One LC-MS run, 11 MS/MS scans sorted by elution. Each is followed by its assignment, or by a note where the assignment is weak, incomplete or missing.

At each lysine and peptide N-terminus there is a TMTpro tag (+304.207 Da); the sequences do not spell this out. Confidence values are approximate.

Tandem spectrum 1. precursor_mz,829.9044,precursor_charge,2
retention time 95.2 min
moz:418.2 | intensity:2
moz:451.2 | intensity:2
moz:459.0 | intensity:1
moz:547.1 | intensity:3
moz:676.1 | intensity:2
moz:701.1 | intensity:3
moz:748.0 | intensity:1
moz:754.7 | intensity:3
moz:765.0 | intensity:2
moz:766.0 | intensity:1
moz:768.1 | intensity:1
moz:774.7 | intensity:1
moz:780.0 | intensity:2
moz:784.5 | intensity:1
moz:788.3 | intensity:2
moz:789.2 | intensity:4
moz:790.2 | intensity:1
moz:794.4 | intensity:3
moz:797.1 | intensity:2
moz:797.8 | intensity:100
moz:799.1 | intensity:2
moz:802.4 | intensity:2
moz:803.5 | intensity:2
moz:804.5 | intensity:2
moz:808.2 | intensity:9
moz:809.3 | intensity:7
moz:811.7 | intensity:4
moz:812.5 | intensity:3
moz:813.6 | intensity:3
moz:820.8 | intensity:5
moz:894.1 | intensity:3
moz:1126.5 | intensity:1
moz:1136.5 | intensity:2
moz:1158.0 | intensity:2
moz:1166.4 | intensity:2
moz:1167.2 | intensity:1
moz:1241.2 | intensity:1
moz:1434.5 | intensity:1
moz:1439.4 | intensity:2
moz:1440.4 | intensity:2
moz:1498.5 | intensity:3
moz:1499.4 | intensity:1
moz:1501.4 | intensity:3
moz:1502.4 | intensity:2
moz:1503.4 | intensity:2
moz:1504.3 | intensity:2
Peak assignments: 820.8 -> precursor-H2O(2+), 894.1 -> b4, 547.1 -> b2, 676.1 -> b3, 765.0 -> y6
Shortlist:
  LEEW(diox)IEM(ox)SNR | 0.30

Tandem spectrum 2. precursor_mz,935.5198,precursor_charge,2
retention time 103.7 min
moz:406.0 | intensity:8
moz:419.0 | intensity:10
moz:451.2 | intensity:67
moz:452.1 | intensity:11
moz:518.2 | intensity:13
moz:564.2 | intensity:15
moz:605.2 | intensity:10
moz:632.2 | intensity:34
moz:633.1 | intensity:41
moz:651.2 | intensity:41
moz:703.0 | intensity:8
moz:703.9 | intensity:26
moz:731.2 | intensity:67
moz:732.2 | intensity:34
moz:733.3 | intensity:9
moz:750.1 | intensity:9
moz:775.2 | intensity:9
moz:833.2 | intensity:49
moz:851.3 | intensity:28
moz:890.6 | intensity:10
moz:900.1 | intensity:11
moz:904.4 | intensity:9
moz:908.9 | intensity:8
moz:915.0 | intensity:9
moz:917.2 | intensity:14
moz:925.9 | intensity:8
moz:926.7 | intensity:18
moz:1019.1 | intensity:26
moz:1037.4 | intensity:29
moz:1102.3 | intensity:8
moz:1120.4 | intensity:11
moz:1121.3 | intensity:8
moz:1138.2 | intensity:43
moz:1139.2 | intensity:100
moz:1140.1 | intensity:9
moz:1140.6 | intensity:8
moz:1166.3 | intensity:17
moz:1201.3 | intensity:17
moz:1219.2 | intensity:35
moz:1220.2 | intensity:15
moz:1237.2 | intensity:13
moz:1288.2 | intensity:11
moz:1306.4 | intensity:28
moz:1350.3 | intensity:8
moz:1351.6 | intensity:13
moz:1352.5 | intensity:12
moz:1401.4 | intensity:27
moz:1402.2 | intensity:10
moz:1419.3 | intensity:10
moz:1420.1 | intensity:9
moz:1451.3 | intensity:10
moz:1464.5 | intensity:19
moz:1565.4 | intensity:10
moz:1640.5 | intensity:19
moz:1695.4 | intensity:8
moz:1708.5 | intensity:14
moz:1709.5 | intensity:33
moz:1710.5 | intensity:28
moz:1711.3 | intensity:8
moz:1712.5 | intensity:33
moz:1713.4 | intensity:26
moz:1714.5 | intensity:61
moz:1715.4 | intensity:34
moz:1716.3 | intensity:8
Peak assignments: 451.2 -> y1, 731.2 -> b4, 1138.2 -> y7, 632.2 -> b3, 732.2 -> b4 iso1, 1401.4 -> b10-NH3, 926.7 -> precursor-NH3(2+), 1351.6 -> y9, 518.2 -> b2, 1352.5 -> y9 iso1, 1120.4 -> y7-H2O, 452.1 -> y1 iso1, 419.0 -> b1, 1402.2 -> b10-NH3 iso1, 1121.3 -> y7-H2O iso1, 925.9 -> precursor-H2O(2+), 703.0 -> a4
Shortlist:
  NVNVPGEQEFK isolated at M+1 | 0.90
Matched intensity: 29%
Residues whose order the peaks leave open: P5-F10

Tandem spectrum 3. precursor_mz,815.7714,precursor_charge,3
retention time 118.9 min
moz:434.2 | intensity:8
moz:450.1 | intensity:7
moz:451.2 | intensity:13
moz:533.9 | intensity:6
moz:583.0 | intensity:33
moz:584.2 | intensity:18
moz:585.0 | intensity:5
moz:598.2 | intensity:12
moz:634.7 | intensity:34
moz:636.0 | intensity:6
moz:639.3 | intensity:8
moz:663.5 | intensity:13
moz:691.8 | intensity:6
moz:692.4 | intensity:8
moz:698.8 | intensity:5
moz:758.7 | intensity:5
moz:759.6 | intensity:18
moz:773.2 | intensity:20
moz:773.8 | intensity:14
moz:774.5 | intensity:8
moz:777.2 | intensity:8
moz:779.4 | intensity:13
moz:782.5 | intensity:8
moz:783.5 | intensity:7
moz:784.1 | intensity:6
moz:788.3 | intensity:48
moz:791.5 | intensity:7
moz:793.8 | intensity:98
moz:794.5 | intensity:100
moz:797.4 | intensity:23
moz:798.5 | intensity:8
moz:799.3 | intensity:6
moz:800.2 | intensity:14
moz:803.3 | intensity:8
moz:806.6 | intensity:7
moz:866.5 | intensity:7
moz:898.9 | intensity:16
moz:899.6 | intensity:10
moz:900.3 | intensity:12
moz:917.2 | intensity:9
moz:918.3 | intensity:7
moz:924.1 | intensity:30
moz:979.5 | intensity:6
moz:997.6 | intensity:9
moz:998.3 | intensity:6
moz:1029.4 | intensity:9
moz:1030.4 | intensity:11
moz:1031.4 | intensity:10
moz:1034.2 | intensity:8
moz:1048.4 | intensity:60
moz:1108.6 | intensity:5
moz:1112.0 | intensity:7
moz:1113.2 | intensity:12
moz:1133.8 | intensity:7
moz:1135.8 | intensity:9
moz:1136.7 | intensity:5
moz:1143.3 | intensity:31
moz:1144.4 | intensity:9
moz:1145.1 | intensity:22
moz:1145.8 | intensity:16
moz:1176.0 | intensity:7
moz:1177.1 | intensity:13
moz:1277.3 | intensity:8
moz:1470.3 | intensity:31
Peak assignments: 634.7 -> b9(2+), 924.1 -> b15(2+), 773.2 -> b12(2+), 759.6 -> b4, 584.2 -> b8(2+), 663.5 -> b10(2+), 451.2 -> y1, 598.2 -> y2, 900.3 -> y14(2+), 1030.4 -> b7, 899.6 -> b6-H2O or y5, 997.6 -> b16(2+), 639.3 -> y9(2+), 692.4 -> b11(2+), 1277.3 -> y9, 866.5 -> b14(2+), 450.1 -> y5(2+), 698.8 -> y10-H2O(2+)
Shortlist:
  EIVLTGIHTGGYGEDM(ox)K isolated at M+1 | 0.99
Matched intensity: 24%
Residues whose order the peaks leave open: E1-V3, T5-I7, G13-E14

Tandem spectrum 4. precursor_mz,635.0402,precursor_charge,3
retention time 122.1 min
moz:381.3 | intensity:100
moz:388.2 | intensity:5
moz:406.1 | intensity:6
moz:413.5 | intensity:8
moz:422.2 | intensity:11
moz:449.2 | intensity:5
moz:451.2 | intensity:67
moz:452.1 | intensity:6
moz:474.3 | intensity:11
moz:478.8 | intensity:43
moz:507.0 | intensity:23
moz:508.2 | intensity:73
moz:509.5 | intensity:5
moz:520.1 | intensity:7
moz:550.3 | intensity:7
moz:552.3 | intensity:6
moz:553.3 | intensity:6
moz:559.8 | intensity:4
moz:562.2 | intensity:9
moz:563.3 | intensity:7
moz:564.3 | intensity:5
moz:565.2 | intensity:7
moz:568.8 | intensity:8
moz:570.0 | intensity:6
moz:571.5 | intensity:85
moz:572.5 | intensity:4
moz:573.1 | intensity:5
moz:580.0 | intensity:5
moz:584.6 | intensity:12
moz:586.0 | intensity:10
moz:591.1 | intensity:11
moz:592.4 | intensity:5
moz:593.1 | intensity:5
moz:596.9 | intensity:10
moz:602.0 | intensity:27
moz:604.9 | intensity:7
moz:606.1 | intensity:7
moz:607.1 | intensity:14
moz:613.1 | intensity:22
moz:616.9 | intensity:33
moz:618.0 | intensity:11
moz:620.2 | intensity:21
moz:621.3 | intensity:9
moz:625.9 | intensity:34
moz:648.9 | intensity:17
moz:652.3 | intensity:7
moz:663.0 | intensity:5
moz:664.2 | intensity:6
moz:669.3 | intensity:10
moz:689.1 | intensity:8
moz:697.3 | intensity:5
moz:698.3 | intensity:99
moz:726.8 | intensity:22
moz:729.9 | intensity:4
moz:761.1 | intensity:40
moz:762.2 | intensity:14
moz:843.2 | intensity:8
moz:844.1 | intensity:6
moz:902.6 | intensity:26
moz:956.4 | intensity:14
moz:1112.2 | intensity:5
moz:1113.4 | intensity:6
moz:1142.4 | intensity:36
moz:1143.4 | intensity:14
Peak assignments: 381.3 -> y5(2+), 698.3 -> b11(2+), 571.5 -> b8(2+), 508.2 -> y2, 451.2 -> y1, 478.8 -> b6(2+), 761.1 -> y5, 1142.4 -> b8, 507.0 -> b7(2+), 726.8 -> b12(2+), 613.1 -> b3-H2O, 620.2 -> b9(2+), 648.9 -> b10(2+), 762.2 -> y5 iso1, 1143.4 -> b8 iso1, 607.1 -> y3, 956.4 -> b6, 474.3 -> y7(2+), 422.2 -> b5(2+), 843.2 -> b5, 664.2 -> y4, 452.1 -> y1 iso1
Shortlist:
  N(deam)NPVLIGEPGVGK | 0.55
  NN(deam)PVLIGEPGVGK | 0.40
The site of the modification is ambiguous.

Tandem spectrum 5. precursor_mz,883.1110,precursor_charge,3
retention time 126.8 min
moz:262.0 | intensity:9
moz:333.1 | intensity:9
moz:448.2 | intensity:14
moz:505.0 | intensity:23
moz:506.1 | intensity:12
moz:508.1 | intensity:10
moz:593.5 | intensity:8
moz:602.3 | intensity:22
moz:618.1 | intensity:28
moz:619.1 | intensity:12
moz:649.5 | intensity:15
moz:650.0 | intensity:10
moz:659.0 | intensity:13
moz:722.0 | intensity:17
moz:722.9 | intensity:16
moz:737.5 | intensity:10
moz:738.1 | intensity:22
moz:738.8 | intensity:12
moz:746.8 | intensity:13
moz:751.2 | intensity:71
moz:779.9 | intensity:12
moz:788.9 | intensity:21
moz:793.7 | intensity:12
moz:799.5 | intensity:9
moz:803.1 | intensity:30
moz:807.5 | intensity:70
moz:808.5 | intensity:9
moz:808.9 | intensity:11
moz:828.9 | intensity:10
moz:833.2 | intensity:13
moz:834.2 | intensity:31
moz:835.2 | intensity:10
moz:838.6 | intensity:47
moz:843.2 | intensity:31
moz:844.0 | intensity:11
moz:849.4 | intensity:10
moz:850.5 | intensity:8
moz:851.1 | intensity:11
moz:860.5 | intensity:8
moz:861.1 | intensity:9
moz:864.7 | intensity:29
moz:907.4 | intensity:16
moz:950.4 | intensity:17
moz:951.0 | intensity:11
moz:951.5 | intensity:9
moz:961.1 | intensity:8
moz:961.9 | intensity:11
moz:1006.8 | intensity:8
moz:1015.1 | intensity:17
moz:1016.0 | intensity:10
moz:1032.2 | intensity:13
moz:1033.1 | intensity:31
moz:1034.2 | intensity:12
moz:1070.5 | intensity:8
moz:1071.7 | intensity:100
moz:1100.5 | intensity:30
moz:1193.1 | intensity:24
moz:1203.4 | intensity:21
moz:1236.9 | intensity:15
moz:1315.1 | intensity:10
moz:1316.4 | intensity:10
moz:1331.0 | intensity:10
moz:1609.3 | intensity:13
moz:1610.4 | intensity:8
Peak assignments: 1071.7 -> b17(2+), 751.2 -> b11(2+), 807.5 -> b12(2+), 834.2 -> b13-H2O(2+), 843.2 -> b13(2+), 618.1 -> y6, 1193.1 -> b20(2+), 505.0 -> y5, 602.3 -> y12(2+) or b8(2+), 1203.4 -> b8, 1015.1 -> b16(2+), 907.4 -> b14(2+) or y18-H2O(2+), 1236.9 -> b21(2+), 448.2 -> y4, 833.2 -> y8, 1032.2 -> y10, 619.1 -> y6 iso1, 951.0 -> b15(2+), 262.0 -> y2, 333.1 -> y3, 961.1 -> y9
Shortlist:
  YTVM(ox)N(deam)GDTLQGIAQSQLGDASR isolated at M+1 | 0.90
Matched intensity: 48%
Residues whose order the peaks leave open: Y1-T8, L9-G11

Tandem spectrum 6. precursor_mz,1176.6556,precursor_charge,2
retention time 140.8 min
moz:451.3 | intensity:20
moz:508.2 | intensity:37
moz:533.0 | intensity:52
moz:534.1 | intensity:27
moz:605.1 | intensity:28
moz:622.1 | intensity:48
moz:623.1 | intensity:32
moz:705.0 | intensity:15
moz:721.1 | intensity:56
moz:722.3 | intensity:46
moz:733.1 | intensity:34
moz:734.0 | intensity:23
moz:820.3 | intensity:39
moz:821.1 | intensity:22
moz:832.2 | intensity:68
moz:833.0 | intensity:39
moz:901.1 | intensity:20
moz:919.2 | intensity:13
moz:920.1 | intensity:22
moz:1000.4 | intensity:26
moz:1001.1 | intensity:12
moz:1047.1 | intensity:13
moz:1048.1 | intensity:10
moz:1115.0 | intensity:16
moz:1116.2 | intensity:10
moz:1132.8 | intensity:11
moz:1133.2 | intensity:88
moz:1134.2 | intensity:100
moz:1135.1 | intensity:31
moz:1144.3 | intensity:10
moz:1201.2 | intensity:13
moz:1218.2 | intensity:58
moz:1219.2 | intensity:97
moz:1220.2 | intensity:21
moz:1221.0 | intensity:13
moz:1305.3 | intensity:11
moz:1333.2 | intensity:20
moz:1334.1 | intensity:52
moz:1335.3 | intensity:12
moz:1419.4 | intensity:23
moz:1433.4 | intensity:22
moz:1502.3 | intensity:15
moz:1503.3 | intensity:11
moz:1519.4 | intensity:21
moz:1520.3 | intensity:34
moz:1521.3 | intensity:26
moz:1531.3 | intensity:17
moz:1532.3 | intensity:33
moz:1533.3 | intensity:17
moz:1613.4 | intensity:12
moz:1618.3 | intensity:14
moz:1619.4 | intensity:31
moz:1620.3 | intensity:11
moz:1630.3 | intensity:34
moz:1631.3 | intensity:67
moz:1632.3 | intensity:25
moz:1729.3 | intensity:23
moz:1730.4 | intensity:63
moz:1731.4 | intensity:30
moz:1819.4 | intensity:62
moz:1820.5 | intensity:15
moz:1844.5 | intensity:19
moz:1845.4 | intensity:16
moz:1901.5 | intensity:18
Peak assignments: 1133.2 -> b8, 832.2 -> b5, 1218.2 -> y9, 721.1 -> y4, 533.0 -> b2, 622.1 -> y3, 820.3 -> y5, 833.0 -> b5 iso1, 508.2 -> y2, 733.1 -> b4, 605.1 -> y3-NH3, 1000.4 -> b7-H2O, 821.1 -> y5 iso1, 901.1 -> b6-H2O or y15-H2O(2+), 451.3 -> y1, 919.2 -> b6
Shortlist:
  LDAEVSVDGNNLVVNGK isolated at M+1 | 0.99
Matched intensity: 34%
Residues whose order the peaks leave open: L1-D2, A3-E4, V7-D8, G9-L12

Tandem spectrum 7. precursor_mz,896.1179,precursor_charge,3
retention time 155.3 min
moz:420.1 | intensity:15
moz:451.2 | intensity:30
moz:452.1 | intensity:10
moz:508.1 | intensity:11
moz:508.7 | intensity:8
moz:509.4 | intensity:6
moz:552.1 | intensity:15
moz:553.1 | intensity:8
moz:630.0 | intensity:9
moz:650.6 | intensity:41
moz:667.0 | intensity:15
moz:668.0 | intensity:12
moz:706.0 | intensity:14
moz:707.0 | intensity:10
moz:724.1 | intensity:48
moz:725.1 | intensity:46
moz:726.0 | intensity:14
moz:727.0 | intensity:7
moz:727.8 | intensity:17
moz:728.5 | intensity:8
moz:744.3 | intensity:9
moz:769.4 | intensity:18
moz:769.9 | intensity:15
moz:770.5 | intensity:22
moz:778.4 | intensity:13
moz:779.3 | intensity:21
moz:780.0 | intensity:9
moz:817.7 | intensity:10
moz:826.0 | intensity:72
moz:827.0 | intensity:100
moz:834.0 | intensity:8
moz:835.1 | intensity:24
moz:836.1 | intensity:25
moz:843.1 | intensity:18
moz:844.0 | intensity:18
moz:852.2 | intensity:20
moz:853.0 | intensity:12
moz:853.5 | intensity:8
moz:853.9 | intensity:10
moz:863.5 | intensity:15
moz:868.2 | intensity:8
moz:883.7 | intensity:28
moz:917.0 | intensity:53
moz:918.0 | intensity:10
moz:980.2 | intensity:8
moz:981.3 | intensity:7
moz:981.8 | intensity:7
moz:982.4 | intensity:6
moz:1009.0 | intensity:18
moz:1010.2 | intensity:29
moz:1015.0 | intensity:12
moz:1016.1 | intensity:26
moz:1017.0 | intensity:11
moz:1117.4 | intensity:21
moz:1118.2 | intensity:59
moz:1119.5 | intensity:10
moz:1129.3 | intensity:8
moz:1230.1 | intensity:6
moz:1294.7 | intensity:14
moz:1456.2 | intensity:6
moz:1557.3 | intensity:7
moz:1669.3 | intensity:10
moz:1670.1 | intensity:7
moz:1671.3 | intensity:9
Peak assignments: 826.0 -> b12-H2O(2+), 724.1 -> y4, 451.2 -> y1, 835.1 -> y5-NH3 or b12(2+), 1117.4 -> b17(2+), 852.2 -> y5, 843.1 -> b5, 1009.0 -> b15(2+), 727.8 -> b10(2+), 552.1 -> y2, 863.5 -> y12(2+), 667.0 -> y3, 420.1 -> b1, 778.4 -> b11(2+), 853.0 -> y5 iso1, 508.1 -> y6(2+), 452.1 -> y1 iso1, 744.3 -> b4, 630.0 -> b3, 980.2 -> b14(2+)
Shortlist:
  DPLNVDSM(ox)DFTLYQGDTK isolated at M+3 | 0.90
  DPLNVDSM(ox)DFTLYQ(deam)GDTK isolated at M+2 | 0.10
The 1 Da shift has two readings: isotope or deamidation.
Matched intensity: 34%
Residues whose order the peaks leave open: P2-L3, S7-F10

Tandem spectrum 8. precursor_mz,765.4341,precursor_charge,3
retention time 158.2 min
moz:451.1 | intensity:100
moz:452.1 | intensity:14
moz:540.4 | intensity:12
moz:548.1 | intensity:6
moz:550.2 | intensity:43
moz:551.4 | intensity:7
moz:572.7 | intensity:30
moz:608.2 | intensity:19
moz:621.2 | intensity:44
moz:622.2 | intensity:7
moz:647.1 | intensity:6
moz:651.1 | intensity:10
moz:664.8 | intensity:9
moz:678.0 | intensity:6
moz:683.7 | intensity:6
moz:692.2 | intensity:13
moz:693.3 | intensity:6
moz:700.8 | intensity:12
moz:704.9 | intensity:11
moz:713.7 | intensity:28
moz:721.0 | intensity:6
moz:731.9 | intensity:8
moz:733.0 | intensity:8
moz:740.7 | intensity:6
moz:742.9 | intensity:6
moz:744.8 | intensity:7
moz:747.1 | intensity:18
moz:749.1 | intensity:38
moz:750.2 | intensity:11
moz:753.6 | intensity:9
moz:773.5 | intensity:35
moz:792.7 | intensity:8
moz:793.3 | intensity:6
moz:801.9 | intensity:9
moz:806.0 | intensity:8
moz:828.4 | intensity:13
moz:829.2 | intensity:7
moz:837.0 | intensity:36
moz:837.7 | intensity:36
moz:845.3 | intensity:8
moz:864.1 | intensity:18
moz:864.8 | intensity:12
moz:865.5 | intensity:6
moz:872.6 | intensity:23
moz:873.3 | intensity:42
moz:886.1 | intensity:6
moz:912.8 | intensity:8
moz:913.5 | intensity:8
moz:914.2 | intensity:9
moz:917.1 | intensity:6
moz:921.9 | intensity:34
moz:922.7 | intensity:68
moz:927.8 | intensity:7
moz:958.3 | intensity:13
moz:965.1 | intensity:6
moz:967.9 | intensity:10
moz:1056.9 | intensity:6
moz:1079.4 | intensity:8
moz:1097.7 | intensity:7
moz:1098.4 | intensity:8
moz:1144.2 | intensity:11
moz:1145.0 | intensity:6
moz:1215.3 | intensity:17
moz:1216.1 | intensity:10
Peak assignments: 451.1 -> y1, 922.7 -> b16(2+), 621.2 -> y3, 550.2 -> y2, 873.3 -> b15(2+), 749.1 -> y5, 837.7 -> b14(2+), 773.5 -> b12(2+), 572.7 -> b8(2+), 713.7 -> b11-H2O(2+), 608.2 -> b9(2+), 1215.3 -> b9, 452.1 -> y1 iso1, 958.3 -> b6, 828.4 -> b14-H2O(2+) or b5-NH3, 692.2 -> y4, 540.4 -> y8(2+), 1144.2 -> b8, 750.2 -> y5 iso1, 1216.1 -> b9 iso1, 801.9 -> b13(2+), 1079.4 -> y8, 792.7 -> b13-H2O(2+), 845.3 -> b5, 622.2 -> y3 iso1, 1145.0 -> b8 iso1, 693.3 -> y4 iso1
Shortlist:
  LANEILDAAN(deam)NTGAAVK | 0.65
  LANEILDAANN(deam)TGAAVK | 0.25

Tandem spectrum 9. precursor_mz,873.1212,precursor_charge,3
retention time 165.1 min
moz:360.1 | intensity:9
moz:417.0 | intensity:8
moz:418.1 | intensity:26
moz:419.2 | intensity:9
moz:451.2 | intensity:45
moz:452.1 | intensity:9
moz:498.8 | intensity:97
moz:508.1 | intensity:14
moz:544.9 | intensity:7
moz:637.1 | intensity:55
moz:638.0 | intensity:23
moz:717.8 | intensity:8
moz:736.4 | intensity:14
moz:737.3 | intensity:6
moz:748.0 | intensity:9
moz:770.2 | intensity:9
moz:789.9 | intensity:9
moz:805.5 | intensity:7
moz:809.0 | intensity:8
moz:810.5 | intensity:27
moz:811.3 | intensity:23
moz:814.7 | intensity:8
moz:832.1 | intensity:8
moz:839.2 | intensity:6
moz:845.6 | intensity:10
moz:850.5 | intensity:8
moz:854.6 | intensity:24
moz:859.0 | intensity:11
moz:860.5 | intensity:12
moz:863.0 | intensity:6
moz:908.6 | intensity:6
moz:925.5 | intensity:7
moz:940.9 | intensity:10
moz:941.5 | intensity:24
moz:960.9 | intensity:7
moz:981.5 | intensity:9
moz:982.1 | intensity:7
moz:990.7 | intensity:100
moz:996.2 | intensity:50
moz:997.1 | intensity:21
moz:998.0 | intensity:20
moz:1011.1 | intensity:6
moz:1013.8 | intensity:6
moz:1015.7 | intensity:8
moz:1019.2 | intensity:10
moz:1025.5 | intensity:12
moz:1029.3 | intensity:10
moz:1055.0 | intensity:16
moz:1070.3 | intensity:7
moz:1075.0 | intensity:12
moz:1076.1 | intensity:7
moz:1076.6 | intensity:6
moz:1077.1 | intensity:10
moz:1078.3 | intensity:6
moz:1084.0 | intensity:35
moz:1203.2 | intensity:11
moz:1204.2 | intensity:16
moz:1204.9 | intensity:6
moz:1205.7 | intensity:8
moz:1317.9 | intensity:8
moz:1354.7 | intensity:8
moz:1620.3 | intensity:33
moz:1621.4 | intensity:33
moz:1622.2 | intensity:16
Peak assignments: 990.7 -> b15(2+), 498.8 -> y5(2+), 637.1 -> y2, 996.2 -> y5, 451.2 -> y1, 1084.0 -> b16(2+), 810.5 -> b12(2+), 418.1 -> b1, 638.0 -> y2 iso1, 997.1 -> y5 iso1, 736.4 -> y3, 940.9 -> b14(2+), 419.2 -> b1 iso1, 981.5 -> b15-H2O(2+), 452.1 -> y1 iso1, 717.8 -> b10(2+), 850.5 -> b13-H2O(2+), 1076.6 -> b7
Shortlist:
  LPSDM(ox)VIQDDGEPYVWK isolated at M+1 | 0.90
  LPSDM(ox)VIQ(deam)DDGEPYVWK | 0.05
The 1 Da shift has two readings: isotope or deamidation.
Matched intensity: 52%
Residues whose order the peaks leave open: P2-I7, Q8-D10, G11-E12, P13-Y14

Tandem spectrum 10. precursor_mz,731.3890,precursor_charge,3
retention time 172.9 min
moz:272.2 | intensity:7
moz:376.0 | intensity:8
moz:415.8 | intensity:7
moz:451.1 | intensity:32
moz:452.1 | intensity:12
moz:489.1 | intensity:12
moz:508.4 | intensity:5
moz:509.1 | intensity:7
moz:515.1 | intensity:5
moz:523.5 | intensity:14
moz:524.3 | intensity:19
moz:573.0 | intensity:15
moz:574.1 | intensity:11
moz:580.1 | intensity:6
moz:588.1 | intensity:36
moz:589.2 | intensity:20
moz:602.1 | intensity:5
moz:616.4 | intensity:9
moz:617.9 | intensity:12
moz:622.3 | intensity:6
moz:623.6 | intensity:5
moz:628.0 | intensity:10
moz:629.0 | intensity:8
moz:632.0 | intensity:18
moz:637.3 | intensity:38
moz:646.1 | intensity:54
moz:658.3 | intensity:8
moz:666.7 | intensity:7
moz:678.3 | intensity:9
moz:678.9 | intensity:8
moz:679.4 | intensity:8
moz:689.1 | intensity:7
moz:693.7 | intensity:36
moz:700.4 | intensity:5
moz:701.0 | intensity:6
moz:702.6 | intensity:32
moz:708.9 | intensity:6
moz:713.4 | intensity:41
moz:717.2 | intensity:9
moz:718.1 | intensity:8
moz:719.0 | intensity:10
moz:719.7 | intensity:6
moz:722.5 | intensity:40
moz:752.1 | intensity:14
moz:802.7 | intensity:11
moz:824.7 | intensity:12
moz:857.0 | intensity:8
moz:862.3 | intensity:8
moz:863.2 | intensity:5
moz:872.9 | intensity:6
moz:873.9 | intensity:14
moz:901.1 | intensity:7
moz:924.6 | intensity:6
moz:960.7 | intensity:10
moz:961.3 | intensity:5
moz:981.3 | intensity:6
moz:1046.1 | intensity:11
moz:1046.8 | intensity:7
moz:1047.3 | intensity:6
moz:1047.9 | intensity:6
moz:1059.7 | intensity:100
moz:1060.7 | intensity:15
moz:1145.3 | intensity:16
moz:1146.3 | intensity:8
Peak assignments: 646.1 -> y11(2+), 451.1 -> b6(2+), 1145.3 -> b8, 573.0 -> b8(2+), 523.5 -> y9(2+), 752.1 -> b11(2+), 489.1 -> b2, 1046.1 -> y9, 802.7 -> b12(2+) or y14(2+), 960.7 -> b15(2+), 678.3 -> b10(2+), 717.2 -> b4, 1146.3 -> b8 iso1, 901.1 -> b6, 689.1 -> y6
Shortlist:
  IAVELADEPIFTSDNPR isolated at M+1 | 0.30

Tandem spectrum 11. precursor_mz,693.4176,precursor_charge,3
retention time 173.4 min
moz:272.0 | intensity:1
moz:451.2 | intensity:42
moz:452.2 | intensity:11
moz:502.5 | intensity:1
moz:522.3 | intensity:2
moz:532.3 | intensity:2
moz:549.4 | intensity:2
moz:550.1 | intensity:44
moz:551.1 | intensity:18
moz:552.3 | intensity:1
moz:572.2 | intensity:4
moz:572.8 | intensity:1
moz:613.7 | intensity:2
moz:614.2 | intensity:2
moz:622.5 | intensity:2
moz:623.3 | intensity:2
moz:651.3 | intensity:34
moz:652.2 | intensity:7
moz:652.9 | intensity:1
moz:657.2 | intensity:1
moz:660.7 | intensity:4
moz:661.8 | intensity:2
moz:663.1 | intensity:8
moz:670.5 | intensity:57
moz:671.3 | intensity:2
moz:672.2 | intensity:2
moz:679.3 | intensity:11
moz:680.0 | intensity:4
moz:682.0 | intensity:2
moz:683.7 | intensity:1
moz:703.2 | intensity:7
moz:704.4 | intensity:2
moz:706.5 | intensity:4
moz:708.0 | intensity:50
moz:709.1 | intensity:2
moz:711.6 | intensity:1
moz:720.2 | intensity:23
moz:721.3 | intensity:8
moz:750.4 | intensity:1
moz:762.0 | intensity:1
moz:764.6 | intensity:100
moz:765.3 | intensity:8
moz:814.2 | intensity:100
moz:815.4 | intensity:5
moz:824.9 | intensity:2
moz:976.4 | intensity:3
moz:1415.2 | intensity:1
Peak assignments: 764.6 -> b12(2+), 814.2 -> b13(2+), 670.5 -> b10-H2O(2+), 708.0 -> b11(2+), 550.1 -> y2, 451.2 -> y1, 720.2 -> y4, 551.1 -> y2 iso1, 452.2 -> y1 iso1, 679.3 -> b10(2+), 721.3 -> y4 iso1, 663.1 -> y3, 703.2 -> b4, 572.2 -> b8(2+), 704.4 -> b4 iso1, 623.3 -> b9(2+), 532.3 -> y2-H2O
Shortlist:
  GELVPDEVTIGIVK isolated at M+1 | 0.90
Matched intensity: 83%
Residues whose order the peaks leave open: G1-V4, P5-V8

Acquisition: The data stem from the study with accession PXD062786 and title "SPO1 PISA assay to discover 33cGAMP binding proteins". The biological source of the sample is Bacillus phage SPO1. The study asks which proteins in Bacillus phage SPO1-infected cell lysate bind the bacterial immune signal 3′3′-cGAMP, as part of discovering the anti-CBASS protein Acb4. Lysates were incubated with buffer, 3′3′-cGAMP or 3′3′-cGG, heated across a temperature gradient, and the soluble proteins were compared by TMT-multiplexed proteome integral solubility alteration (PISA) proteomics. The sample: material: phage-infected cell lysate; extract: soluble protein after heat treatment (PISA); multiplexed conditions: buffer control, 3′3′-cGAMP 200 µM, 3′3′-cGG 200 µM; heat gradient 48–58 °C. The proteins had been digested by trypsin. Mass spectrometer Orbitrap Eclipse, fragmentation CID. Fragment m/z values are accurate only to about 0.5.